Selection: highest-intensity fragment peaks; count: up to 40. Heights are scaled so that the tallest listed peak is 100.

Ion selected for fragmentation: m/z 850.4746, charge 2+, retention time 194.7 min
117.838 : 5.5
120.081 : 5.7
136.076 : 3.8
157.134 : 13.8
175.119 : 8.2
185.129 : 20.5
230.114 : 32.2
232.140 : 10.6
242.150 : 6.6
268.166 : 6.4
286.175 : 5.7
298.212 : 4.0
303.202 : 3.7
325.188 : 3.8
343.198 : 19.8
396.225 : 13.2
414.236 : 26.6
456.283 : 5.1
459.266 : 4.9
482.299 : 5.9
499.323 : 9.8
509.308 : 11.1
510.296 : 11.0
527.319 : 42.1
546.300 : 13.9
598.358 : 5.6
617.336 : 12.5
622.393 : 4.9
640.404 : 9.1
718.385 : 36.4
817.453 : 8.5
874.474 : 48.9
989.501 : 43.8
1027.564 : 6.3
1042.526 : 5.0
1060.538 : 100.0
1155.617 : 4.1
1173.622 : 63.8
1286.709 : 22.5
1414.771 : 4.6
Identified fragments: 175.119 (y1) | 232.140 (y2) | 459.266 (y4) | 546.300 (y5) | 617.336 (y6) | 718.385 (y7) | 817.453 (y8) | 874.474 (y9) | 989.501 (y10) | 1060.538 (y11) | 1173.622 (y12) | 1286.709 (y13) | 1414.771 (y14) | 185.129 (b2) | 286.175 (b3) | 414.236 (b4) | 527.319 (b5) | 640.404 (b6) | 1042.526 (y11-H2O) | 1155.617 (y12-H2O) | 268.166 (b3-H2O) | 396.225 (b4-H2O) | 509.308 (b5-H2O) | 510.296 (b5-NH3) | 622.393 (b6-H2O) | 157.134 (a2) | 499.323 (a5) | 230.114 (int(TQ)) | 242.150 (int(QL)) | 298.212 (int(LIA)) | 325.188 (int(ITQ-H2O)) | 343.198 (int(ITQ)) | 456.283 (int(ITQL))
Candidates: {"AITQLIADGVTASNLGR": 0.99}
Error: +4.8 ppm
Precursor neutral mass: 1698.935 Da

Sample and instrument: Digested with trypsin. Instrument used: Q Exactive. Fragmentation used: HCD.